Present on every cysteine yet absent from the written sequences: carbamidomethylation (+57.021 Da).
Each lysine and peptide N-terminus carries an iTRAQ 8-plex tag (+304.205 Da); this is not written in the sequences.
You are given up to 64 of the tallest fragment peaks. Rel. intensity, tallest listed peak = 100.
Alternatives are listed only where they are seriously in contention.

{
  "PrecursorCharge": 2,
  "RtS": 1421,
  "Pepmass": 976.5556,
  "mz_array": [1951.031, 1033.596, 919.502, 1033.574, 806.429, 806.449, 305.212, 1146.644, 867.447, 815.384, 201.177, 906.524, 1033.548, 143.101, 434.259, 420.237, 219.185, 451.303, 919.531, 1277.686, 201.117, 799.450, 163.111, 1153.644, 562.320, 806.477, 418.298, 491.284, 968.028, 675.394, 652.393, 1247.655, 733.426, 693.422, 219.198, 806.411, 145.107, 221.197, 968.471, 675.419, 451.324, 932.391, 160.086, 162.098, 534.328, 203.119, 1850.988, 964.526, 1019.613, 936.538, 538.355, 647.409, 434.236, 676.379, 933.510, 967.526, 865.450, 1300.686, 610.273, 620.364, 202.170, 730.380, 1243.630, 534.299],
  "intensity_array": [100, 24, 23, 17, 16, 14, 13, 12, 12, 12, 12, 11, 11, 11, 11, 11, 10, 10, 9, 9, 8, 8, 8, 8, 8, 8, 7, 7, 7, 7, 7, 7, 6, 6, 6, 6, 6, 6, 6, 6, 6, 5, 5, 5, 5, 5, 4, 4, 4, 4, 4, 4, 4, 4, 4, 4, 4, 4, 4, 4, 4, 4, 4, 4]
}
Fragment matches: 919.502 is y5-NH3, 1033.574 is y6, 806.429 is b5, 305.212 is cleaved tag, 1146.644 is y7, 434.259 is b1, 919.531 is b6, 1277.686 is y8, 799.450 is y4, 1153.644 is b8, 562.320 is b3, 491.284 is b2, 968.028 is precursor-NH3(2+), 675.394 is b4, 652.393 is y3, 451.324 is y1, 534.328 is a3, 936.538 is y5, 538.355 is y2, 647.409 is a4, 967.526 is precursor-H2O(2+), 1300.686 is b9
Match: EGALMLPHFNSK
Confidence: 99%
Precursor mass error: +8.0 ppm
Share of listed intensity explained: 33%
Neutral mass: 1951.097 Da

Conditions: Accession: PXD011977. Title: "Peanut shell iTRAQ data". Sampled organism(s): Arachis hypogaea. Recorded for this sample: run type: fraction series; material: shell; extract: high-pH reversed-phase peptide fraction; itraq channels: mixed treatment conditions. Protease: trypsin. Recorded on TripleTOF 5600.